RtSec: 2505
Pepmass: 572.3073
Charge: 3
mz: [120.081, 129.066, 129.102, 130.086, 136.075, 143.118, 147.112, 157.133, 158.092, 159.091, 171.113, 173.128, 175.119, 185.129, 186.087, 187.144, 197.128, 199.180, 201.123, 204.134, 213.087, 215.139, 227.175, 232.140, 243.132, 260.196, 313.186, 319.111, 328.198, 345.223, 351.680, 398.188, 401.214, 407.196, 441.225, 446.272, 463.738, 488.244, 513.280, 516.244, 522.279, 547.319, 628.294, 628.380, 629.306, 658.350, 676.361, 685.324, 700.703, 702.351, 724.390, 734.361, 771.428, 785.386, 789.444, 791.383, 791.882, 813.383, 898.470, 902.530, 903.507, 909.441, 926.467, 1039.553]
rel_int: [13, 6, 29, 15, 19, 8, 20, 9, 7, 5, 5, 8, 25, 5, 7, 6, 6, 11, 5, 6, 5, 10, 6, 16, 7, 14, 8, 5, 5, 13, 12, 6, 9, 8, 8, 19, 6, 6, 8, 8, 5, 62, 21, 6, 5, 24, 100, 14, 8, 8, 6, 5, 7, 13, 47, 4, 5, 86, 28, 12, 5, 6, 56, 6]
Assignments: y1+ 175.12, y2+ 232.14, y3+ 345.22, y4+ 446.27, y5+ 547.32, y6+ 676.36, y7+ 789.44, y8+ 902.53, b4+ 513.28, b6+ 685.32, b7+ 813.38, b7++ 407.20, b8+ 926.47, b8++ 463.74, b9+ 1039.55, y1-NH3+ 158.09, y3-NH3+ 328.20, y6-H2O+ 658.35, y7-H2O+ 771.43, b2-NH3++ 120.08, b7-H2O++ 398.19, b8-NH3+ 909.44, a7+ 785.39, a8+ 898.47, internal-IG-CO 143.12, internal-IG 171.11, internal-GQ 186.09, internal-TI-CO 187.14, internal-TI-H2O 197.13, internal-LL-CO 199.18, internal-TI 215.14, internal-LL 227.18, internal-LE 243.13
Best match: VRQEDGQLLETTIGR
P(correct): 50%
Other contenders: VRQEDGQILETTIGR (confidence 50%)
These differ only by I and L, which have the same mass.

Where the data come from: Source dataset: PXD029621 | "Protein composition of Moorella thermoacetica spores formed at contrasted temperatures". The biological material was derived from Moorella thermoacetica ATCC 39073. Recorded for this sample: strain: ATCC 39073; material: spores; treatment: sporulation at 55 °C; medium: meat liver agar; extract: total spore protein extract. Proteolytic enzyme: trypsin. The instrument was Exactive Plus, and the fragmentation method was HCD.